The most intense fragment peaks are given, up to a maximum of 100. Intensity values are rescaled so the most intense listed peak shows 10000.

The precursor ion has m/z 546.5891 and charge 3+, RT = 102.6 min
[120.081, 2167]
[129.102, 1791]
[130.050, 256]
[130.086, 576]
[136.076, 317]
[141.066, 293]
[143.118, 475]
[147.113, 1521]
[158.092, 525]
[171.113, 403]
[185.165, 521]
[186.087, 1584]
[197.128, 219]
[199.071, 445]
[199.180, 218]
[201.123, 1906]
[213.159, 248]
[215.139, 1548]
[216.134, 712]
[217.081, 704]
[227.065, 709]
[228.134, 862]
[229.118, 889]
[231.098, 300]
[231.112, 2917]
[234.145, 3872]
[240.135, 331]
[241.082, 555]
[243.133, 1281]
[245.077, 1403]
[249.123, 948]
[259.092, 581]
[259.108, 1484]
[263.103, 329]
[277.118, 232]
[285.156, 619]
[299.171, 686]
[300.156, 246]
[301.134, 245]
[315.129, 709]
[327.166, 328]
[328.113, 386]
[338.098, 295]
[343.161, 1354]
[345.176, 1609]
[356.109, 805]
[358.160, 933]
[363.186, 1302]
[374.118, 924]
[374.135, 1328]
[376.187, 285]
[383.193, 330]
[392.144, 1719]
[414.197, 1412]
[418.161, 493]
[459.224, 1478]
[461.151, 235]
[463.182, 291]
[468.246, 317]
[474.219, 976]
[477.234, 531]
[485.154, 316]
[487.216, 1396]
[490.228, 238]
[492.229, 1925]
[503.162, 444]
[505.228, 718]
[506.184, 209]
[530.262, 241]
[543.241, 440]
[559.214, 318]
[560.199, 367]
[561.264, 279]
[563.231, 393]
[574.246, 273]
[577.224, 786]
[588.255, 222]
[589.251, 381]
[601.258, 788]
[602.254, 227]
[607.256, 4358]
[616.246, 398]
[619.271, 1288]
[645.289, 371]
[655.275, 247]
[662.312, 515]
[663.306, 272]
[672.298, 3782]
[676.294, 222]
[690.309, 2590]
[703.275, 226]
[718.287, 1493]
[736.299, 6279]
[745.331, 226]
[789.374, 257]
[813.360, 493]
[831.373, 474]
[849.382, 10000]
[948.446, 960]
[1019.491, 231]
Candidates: {"EFDINAVLEDEESK": 0.99}
Modified residues: none
Share of listed intensity explained: 83%
Bonds covered: 12 of 13
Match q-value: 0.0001
Neutral mass: 1636.745 Da
Fragment annotation: 147.11: y1; 234.15: y2; 363.19: y3; 492.23: y4; 607.26: y5; 736.30: y6; 849.38: y7; 948.45: y8; 1019.49: y9; 277.12: b2; 392.14: b3; 505.23: b4; 619.27: b5; 690.31: b6; 789.37: b7; 129.10: y1-H2O; 130.09: y1-NH3; 216.13: y2-H2O; 345.18: y3-H2O; 474.22: y4-H2O; 589.25: y5-H2O; 718.29: y6-H2O; 831.37: y7-H2O; 259.11: b2-H2O; 374.14: b3-H2O; 487.22: b4-H2O; 601.26: b5-H2O; 672.30: b6-H2O; 249.12: a2; 477.23: a4; 662.31: a6; 143.12: internal-AV-CO; 158.09: internal-NA-CO; 171.11: internal-AV; 185.17: internal-VL-CO; 186.09: internal-NA; 199.07: internal-ES-H2O; 201.12: internal-DI-CO; 213.16: internal-VL; 215.14: internal-LE-CO; 217.08: internal-ES; 227.07: internal-ED-H2O; 228.13: internal-IN; 229.12: internal-DI; 231.10: internal-EE-CO; 241.08: internal-EE-H2O; 243.13: internal-LE; 245.08: internal-ED; 259.09: internal-EE; 263.10: internal-FD; 285.16: internal-NAV; 299.17: internal-INA; 343.16: internal-DIN; 356.11: internal-EDE-H2O; 358.16: internal-LED; 374.12: internal-EDE; 376.19: internal-FDI; 414.20: internal-DINA; 461.15: internal-DEES; 490.23: internal-FDIN; 503.16: internal-EDEE; 120.08: imm. F

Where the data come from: Organism of origin: Marchantia polymorpha. Protease for the digest: trypsin. Data were collected with HCD fragmentation on Orbitrap Exploris 480.